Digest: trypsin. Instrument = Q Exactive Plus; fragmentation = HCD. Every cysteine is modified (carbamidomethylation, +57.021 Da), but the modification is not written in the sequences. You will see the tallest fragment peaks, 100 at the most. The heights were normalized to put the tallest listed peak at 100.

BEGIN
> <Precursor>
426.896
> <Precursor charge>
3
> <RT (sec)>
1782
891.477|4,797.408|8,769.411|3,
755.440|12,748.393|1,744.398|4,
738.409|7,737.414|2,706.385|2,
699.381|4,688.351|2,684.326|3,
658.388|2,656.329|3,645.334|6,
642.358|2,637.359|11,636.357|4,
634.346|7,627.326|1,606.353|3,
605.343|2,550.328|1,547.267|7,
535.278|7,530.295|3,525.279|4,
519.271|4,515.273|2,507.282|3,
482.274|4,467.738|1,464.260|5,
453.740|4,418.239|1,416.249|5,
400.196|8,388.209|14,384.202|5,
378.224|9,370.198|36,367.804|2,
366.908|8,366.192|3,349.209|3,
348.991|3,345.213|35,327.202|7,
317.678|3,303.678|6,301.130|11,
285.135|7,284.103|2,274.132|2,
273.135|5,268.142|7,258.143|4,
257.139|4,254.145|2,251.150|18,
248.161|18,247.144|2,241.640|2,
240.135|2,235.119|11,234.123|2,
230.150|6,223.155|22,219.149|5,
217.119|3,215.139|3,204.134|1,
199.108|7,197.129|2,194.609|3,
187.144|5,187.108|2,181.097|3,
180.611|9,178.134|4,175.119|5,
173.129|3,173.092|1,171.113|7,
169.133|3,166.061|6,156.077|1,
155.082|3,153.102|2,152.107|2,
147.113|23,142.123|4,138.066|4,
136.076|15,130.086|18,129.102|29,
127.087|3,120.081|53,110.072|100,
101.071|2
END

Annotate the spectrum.
110.072: immonium H, 120.081: immonium F, 370.198: b3-H2O, 345.213: y3, 129.102: y1-H2O, 147.113: y1, 223.155: a2, 248.161: y2, 251.150: b2, 130.086: y1-NH3, 136.076: immonium Y, 388.209: b3, 235.119: HP internal, 301.130: YH internal, 797.408: b6, 400.196: VYH internal, 634.346: b5, 285.135: HF internal, 535.278: b4, 171.113: PT-CO internal, 268.142: b4++, 199.108: PT internal, 547.267: HFVY internal, 327.202: y3-H2O, 645.334: y5, 230.150: y2-H2O, 219.149: FV-CO internal, 273.135: YH-CO internal, 384.202: HFV internal, 464.260: y4-H2O, 744.398: y6, 257.139: HF-CO internal, 482.274: y4, 891.477: y7, 194.609: b3++, 507.282: a4, 769.411: a6, 181.097: PT-H2O internal, 606.353: a5, 317.678: b5++, 247.144: FV internal, 241.640: y4++, 627.326: y5-H2O, 467.738: b7++

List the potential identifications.
HIHFVYHPTK (99%)

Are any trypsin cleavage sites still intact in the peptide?
None were missed.

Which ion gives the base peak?
The annotation at m/z 110.072 is immonium H, which stands for the immonium ion of histidine.

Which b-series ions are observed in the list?
b2, b3, b4, b5, b6 and b7.